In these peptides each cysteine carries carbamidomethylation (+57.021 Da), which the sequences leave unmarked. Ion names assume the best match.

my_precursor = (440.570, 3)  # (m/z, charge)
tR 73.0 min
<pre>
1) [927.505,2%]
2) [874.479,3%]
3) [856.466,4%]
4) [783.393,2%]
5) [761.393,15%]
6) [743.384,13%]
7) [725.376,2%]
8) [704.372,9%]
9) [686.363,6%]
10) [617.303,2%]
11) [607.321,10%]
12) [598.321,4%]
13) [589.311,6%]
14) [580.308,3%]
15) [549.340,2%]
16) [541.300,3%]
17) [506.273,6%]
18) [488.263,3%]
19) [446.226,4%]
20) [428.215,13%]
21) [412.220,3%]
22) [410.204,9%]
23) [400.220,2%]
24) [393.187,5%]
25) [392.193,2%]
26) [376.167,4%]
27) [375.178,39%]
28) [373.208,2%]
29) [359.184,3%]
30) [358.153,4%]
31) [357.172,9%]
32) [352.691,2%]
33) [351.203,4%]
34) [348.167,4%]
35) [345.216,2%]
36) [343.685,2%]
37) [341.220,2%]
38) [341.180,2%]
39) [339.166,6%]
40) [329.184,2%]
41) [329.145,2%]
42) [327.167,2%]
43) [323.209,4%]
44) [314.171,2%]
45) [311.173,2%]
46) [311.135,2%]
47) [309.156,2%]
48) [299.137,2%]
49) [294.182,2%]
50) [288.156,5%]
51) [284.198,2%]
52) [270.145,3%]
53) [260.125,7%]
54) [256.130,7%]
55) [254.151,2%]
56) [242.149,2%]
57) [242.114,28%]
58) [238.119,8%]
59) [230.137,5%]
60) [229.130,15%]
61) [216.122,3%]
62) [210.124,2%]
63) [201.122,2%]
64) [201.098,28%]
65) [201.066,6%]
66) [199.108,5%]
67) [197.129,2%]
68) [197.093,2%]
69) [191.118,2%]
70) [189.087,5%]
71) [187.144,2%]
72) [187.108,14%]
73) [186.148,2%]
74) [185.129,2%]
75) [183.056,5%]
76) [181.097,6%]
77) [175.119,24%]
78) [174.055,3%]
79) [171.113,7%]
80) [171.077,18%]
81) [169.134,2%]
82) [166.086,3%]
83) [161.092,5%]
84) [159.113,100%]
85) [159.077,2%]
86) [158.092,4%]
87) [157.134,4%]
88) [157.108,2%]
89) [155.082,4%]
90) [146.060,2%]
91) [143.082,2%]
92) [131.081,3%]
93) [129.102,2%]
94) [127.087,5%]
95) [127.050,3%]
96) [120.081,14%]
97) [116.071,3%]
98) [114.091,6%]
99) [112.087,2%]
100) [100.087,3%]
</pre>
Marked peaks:
imm(R-17)	112.087
internal GP-28	127.087
internal SA-28	131.081
internal GP	155.082
y1-18	157.108
internal AL-28	157.134
y1-17	158.092
internal SA	159.077
a2	159.113
internal TS-28	161.092
internal TS-18	171.077
internal LG	171.113
y1	175.119
internal PT-18	181.097
internal AL	185.129
b2	187.108
internal TS	189.087
internal PT	199.108
internal VT	201.122
internal GPT-18	238.119
internal TSA-18	242.114
internal ALG	242.149
internal GPT	256.130
internal TSA	260.125
b3-18	270.145
b3	288.156
internal SALG	329.184
y5-18^2+	343.685
y5^2+	352.691
internal TSAL	373.208
y2-18	375.178
y2	393.187
b5-18	428.215
b5	446.226
y3-18	488.263
y3	506.273
b6-18	541.300
y4-18	589.311
b7-18	598.321
y4	607.321
y5-18	686.363
y5	704.372
y6-18	743.384
y6	761.393
y7-18	856.466
y7	874.479
Leading candidate: SVTSALGPTIW[Dioxidation]R
Chance of being right: 90%
Chemical formula: C58H94N16O19 | Monoisotopic mass: 1318.6881 Da | Bonds covered: 9 of 11 | Neutral mass: 1318.688 Da | Order not fixed by the main ion series: S1-V2, S4-A5

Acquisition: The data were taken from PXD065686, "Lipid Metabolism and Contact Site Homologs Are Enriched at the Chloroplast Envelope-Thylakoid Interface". Origin (species): Lathyrus oleraceus. Sample details: material: chloroplast membrane fraction; extract: sucrose gradient membrane fraction, in-gel tryptic digest. The protease used was trypsin. The instrument used was Orbitrap Eclipse.